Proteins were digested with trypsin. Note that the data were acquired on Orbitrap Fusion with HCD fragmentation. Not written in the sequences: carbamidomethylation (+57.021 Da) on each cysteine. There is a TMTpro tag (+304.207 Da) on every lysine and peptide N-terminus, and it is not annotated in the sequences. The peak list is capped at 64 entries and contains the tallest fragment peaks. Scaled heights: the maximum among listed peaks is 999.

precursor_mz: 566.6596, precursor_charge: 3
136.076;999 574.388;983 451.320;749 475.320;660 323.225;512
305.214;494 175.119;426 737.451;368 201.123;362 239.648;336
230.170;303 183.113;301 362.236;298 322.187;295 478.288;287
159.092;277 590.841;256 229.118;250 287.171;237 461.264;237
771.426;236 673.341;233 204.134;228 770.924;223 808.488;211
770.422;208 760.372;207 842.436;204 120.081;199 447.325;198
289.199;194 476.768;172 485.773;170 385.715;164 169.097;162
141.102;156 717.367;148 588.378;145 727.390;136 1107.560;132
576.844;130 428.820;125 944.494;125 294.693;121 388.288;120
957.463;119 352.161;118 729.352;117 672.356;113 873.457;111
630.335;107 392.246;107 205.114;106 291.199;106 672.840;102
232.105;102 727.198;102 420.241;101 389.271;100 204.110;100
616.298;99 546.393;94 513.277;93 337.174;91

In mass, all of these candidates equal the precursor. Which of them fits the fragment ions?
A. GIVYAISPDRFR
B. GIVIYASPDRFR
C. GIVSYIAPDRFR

Pick A, GIVYAISPDRFR.

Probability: 99%
Fragment assignments: y1 (175.119); y2 (322.187); y3 (478.288); y3 2+ (239.648); b1 (362.236); b2 (475.320); b3 (574.388); b4 (737.451); b5 (808.488); y3-NH3 (461.264); y5-H2O (672.356); y5-NH3 (673.341); y5-NH3 2+ (337.174); y6-NH3 (760.372); y7-NH3 (873.457); y8-NH3 (944.494); y9-NH3 (1107.560); a2 (447.325); a3 (546.393); int(IS-H2O) (183.113); int(IS) (201.123); immonium F (120.081); immonium Y (136.076); tag ion (305.214)